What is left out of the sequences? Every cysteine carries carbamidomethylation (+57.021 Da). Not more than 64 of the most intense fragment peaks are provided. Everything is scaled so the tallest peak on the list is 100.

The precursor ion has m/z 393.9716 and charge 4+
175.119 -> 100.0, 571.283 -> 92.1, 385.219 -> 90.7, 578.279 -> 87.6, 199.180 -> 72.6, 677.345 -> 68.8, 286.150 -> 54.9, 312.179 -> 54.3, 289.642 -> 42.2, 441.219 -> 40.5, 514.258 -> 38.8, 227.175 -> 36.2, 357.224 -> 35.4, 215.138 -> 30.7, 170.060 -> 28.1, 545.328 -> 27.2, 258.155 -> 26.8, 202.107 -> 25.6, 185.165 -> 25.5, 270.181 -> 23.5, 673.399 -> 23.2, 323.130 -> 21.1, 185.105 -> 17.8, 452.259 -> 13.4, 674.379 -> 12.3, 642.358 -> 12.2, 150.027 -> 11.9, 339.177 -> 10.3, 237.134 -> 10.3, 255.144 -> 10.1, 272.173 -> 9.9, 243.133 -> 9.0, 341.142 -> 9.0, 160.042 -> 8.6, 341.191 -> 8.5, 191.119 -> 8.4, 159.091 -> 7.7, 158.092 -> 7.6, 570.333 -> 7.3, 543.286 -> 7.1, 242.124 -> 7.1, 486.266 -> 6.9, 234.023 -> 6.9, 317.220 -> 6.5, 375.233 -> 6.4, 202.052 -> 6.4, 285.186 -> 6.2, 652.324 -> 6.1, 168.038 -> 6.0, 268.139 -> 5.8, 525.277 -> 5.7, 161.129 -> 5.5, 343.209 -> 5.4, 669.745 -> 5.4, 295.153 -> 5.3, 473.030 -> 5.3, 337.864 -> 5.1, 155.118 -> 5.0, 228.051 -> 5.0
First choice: (+27.99)-RTVEGVLIVHEHR (80%)
Identified fragments:
- y_1, 175.119
- b_5, 571.283
- b_3, 385.219
- y_4, 578.279
- internal LI-CO, 199.180
- y_5, 677.345
- b_2, 286.150
- y_2, 312.179
- y_4++, 289.642
- y_3, 441.219
- b_4, 514.258
- internal LI, 227.175
- a_3, 357.224
- a_2, 258.155
- internal GVL, 270.181
- b_1, 185.105
- y_7++, 452.259
- y_5++, 339.177
- internal VH, 237.134
- y_1-NH3, 158.092
- a_5, 543.286
- a_4, 486.266
- b_2-H2O, 268.139
- y_2-NH3, 295.153

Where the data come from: Sampled organism(s): Mus musculus. The protease here was trypsin. Instrument: Q Exactive; fragmentation: HCD.